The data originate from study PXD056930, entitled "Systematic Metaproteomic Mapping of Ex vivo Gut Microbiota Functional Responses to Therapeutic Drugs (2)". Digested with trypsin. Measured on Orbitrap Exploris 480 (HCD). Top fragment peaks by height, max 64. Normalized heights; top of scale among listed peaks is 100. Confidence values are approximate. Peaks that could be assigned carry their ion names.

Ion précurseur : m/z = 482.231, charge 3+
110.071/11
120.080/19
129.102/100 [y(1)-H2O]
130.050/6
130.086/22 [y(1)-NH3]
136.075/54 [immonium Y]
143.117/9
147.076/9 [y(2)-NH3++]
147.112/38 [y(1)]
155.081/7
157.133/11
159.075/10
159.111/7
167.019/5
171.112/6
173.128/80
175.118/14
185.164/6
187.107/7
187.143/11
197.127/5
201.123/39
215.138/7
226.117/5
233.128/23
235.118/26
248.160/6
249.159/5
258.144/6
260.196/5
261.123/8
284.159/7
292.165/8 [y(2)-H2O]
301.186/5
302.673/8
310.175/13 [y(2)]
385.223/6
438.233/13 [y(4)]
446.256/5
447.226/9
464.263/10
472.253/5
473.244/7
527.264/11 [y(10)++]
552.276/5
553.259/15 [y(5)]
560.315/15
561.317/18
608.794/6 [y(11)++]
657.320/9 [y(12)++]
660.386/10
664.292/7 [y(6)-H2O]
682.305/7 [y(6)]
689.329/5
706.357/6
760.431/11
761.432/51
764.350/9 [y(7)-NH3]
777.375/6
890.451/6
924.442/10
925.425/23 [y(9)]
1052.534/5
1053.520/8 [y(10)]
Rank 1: MPYKGSVEN(deam)GAYK (confidence 0.99)
Mods: deamidation on N9 | Molecular formula: C64H97N15O21S | Calculated monoisotopic mass: 1443.6704 Da | Bond coverage: 9 of 12 | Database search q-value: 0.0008 | Precursor neutral mass: 1443.671 Da